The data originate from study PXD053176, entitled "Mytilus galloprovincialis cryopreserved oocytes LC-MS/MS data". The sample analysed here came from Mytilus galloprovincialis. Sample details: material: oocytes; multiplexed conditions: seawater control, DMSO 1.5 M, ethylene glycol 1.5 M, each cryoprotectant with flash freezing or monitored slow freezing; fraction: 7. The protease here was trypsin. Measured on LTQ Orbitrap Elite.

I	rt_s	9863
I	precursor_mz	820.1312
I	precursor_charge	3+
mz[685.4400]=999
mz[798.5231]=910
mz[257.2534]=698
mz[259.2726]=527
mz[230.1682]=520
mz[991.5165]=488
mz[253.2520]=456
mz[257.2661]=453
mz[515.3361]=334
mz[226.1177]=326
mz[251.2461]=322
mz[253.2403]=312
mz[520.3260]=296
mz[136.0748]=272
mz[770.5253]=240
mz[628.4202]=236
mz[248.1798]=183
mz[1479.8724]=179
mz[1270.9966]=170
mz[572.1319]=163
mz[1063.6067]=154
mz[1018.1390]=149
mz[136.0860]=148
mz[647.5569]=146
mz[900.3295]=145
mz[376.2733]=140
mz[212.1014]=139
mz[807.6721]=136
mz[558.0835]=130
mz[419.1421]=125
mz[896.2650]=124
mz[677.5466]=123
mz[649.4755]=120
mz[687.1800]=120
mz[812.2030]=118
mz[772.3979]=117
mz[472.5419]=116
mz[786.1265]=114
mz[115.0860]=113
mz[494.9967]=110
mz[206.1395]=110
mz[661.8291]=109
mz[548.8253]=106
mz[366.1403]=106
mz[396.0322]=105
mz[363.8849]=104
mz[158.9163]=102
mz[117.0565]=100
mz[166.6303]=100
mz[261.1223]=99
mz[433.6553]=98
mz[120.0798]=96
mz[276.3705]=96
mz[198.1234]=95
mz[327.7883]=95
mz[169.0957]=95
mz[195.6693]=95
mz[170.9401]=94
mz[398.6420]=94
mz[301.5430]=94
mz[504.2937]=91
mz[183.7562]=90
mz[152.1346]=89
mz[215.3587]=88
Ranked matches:
1. (tmt)-LTALGLPQYPALPGTTDGSK(tmt) | 90%
Modified residues: a TMT 6/10/11-plex tag on the N-terminus and a TMT 6/10/11-plex tag on K20 | Molecular formula: C106[13C]8H186N24[15N]2O33 | Monoisotopic mass: 2457.3885 Da | Mass error: -6.8 ppm | Explained intensity: 34% | Bond coverage: 7 of 19 | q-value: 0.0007 | Protein match: Splicing factor, arginine/serine-rich 12 (MGAL_10B039825, A0A8B6BUN8) | Residues: 145-164 | Order taken from the database: L1-A3, P7-L12, P13-D17, G18-S19
Fragment ions: [(136.0748, "Imm-Y"), (230.1682, "cleaved tag"), (376.2733, "y1+"), (515.3361, "b3+"), (520.3260, "y3+"), (628.4202, "b4+"), (685.4400, "b5+"), (770.5253, "a6+"), (798.5231, "b6+"), (991.5165, "y8+")]